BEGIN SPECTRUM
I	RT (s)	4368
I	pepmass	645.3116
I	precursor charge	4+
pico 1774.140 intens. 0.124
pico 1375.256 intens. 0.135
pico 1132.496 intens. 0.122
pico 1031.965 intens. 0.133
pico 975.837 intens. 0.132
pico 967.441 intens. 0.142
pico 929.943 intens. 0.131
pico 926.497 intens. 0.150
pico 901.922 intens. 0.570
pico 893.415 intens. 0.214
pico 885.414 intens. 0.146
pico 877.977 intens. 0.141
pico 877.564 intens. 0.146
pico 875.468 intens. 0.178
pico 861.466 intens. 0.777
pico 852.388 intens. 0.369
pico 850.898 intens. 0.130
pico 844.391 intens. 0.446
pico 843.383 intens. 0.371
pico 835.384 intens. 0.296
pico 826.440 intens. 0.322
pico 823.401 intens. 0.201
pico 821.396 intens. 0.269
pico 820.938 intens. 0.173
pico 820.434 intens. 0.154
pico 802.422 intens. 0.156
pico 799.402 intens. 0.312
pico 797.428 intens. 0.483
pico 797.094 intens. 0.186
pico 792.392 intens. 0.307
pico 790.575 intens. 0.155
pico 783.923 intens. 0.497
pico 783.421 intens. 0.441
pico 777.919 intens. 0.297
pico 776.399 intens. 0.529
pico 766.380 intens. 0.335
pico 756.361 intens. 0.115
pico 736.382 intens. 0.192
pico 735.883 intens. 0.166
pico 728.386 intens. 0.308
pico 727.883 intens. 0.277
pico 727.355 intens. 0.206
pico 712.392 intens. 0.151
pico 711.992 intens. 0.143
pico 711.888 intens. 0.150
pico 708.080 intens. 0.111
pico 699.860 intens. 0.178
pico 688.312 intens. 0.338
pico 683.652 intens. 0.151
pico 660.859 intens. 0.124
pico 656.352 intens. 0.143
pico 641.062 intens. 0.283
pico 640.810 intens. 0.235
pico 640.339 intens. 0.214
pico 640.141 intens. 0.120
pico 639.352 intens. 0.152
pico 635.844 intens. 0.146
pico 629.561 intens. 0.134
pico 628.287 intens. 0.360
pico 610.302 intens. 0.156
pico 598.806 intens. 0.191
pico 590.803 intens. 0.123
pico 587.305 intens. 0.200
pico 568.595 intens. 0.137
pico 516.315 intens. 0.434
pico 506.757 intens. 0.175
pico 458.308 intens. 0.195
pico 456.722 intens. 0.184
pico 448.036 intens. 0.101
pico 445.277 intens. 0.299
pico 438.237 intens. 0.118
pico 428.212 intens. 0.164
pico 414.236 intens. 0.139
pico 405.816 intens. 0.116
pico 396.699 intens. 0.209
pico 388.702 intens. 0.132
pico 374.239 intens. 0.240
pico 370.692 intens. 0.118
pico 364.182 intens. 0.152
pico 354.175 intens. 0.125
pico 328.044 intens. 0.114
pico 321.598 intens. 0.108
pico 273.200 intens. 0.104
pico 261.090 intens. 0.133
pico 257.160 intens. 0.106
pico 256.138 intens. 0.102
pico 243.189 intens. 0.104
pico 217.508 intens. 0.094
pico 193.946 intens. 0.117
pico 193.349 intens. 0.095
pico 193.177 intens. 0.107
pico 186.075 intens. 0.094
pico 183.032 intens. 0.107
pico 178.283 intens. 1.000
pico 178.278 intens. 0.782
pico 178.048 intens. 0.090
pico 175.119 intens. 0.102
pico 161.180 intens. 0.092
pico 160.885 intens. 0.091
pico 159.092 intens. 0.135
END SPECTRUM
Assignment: TKEDIFQQM(ox)DHNLSVMEAAVQK
Estimated probability: 90%
PTMs: oxidation on M9
Monoisotopic mass: 2577.2203 Da
Mass error: -1.2 ppm
Cleavages seen: 7 of 21
Source protein: Probable L-serine dehydratase, alpha chain (sdaAA, O34607)
Location: 34-55
Species: Bacillus subtilis
Observed mass: 2577.217 Da
Order not fixed by the main ion series: T1-I5, F6-S14, V20-K22
Ions assigned:
901.922: b(15)++
776.399: y(7)+
516.315: y(5)+
843.383: b(14)-H2O++
852.388: b(14)++
688.312: b(17)+++
445.277: y(4)+
641.062: precursor-NH3++++
374.239: y(3)+
640.810: precursor-H2O++++
893.415: b(15)-NH3++
587.305: b(5)+
875.468: y(8)+
711.992: b(18)+++
967.441: b(16)++
414.236: internal NLSV
568.595: b(14)+++
1031.965: b(17)++
388.702: y(7)++
438.237: y(8)++
257.160: y(2)-H2O+

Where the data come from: Sample from Bacillus subtilis subsp. subtilis str. 168. Sample details: strain: 168; material: cells, soluble proteome; treatment: in-cell crosslinking with DSSO; extract: crosslinked peptides enriched by cation exchange and size exclusion chromatography. Enzyme used for proteolysis: trypsin. Acquired on Orbitrap Fusion Lumos.